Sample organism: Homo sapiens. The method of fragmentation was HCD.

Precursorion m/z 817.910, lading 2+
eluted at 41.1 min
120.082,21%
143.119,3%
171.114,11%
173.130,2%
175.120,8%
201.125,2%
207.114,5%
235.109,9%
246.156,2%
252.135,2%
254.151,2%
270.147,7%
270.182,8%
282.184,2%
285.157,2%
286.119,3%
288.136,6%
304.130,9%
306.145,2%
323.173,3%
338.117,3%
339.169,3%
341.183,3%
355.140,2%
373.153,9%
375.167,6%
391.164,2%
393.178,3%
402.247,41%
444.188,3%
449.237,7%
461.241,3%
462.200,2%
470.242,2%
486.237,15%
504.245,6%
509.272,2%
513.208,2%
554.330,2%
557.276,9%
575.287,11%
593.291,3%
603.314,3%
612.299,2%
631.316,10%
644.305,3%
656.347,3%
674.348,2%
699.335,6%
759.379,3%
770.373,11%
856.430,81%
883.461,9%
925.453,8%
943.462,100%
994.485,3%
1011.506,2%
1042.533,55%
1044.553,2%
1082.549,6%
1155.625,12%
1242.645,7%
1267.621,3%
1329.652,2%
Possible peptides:
1. ASFSSLVSPQGGDGVAR (confidence 99%)
Modified residues: none; Elemental formula: C69H111N21O25; Backbone bonds with an ion: 11 of 16; Stretches of unproven order: A1-F3, G11-D13, G14-V15
Peak assignments: 175.120 y1; 246.156 y2; 402.247 y4; 631.316 y7; 759.379 y8; 856.430 y9; 943.462 y10; 1042.533 y11; 1155.625 y12; 1242.645 y13; 306.145 b3; 393.178 b4; 593.291 b6; 557.276 y6-NH3; 925.453 y10-H2O; 656.347 y14-H2O^2; 288.136 b3-H2O; 375.167 b4-H2O; 462.200 b5-H2O; 575.287 b6-H2O; 674.348 b7-H2O; 143.119 int. VA-CO; 171.114 int. VA; 173.130 int. SL-CO; 201.125 int. SL; 207.114 int. SF-CO; 235.109 int. SF; 120.082 immonium F